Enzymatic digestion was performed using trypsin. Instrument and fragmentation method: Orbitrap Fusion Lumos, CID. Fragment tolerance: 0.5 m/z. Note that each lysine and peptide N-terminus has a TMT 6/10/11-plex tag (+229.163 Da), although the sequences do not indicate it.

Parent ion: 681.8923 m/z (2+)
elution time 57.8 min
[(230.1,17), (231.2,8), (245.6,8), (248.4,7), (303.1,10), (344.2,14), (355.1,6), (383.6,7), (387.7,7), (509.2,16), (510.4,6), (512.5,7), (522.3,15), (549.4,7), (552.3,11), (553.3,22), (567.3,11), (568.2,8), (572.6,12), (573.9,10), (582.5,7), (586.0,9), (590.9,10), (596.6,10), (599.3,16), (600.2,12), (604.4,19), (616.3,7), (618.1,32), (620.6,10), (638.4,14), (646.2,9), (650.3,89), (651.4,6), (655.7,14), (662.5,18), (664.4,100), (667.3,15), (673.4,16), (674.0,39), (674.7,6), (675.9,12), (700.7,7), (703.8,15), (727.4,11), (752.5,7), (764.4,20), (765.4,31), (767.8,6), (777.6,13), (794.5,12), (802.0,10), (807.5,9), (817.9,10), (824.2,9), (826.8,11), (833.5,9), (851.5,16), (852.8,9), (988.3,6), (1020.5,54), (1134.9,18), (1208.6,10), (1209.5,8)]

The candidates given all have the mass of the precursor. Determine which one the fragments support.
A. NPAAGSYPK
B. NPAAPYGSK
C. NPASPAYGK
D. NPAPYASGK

C, i.e. NPASPAYGK. The b and y ions that match come to 5 for A, 4 for B, 9 for C and 4 for D.

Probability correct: 98%
Explained peaks: 344.2 b1; 599.3 b4; 650.3 y4-17; 651.4 y4-17 isotope; 667.3 y4; 764.4 y5; 851.5 y6